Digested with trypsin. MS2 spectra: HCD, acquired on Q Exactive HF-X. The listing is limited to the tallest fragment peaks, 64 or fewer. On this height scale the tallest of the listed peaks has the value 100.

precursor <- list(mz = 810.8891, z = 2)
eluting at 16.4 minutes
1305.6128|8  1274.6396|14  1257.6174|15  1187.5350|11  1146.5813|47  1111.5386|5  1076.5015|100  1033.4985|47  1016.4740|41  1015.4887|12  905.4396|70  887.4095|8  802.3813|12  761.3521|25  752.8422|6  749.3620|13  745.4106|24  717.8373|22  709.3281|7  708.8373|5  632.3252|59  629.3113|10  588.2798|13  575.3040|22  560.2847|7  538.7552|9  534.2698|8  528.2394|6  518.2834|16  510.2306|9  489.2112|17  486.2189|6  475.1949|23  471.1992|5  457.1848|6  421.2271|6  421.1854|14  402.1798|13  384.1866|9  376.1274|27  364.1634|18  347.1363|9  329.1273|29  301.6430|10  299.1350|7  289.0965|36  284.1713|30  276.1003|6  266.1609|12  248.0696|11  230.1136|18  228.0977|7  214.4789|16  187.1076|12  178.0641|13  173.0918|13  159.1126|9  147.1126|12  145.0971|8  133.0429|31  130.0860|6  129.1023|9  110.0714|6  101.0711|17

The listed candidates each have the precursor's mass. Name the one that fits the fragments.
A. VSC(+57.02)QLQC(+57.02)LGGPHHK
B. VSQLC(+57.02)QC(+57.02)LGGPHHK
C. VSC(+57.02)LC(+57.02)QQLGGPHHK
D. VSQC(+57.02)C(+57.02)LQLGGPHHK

The answer is A, VSC(+57.02)QLQC(+57.02)LGGPHHK. Matched b and y ions: 17 for A, 13 for B, 12 for C and 12 for D.

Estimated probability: 0.99
Annotated peaks: 147.11 (y1); 284.17 (y2); 421.23 (y3); 518.28 (y4); 575.30 (y5); 632.33 (y6); 745.41 (y7); 905.44 (y8); 1033.50 (y9); 1146.58 (y10); 1274.64 (y11); 717.84 (y12(2+)); 761.35 (y13(2+)); 187.11 (b2); 347.14 (b3); 475.19 (b4); 588.28 (b5); 129.10 (y1-18); 130.09 (y1-17); 266.16 (y2-18); 1016.47 (y9-17); 1257.62 (y11-17); 629.31 (y11-17(2+)); 709.33 (y12-17(2+)); 752.84 (y13-17(2+)); 329.13 (b3-18); 457.18 (b4-18); 159.11 (a2); 560.28 (a5); 802.38 (prec-17(2+)); 248.07 (SC(+57.02) internal); 289.10 (C(+57.02)Q internal); 376.13 (SC(+57.02)Q internal); 402.18 (C(+57.02)QL internal); 489.21 (SC(+57.02)QL internal); 101.07 (Imm-Q); 110.07 (Imm-H); 133.04 (Imm-C(cam))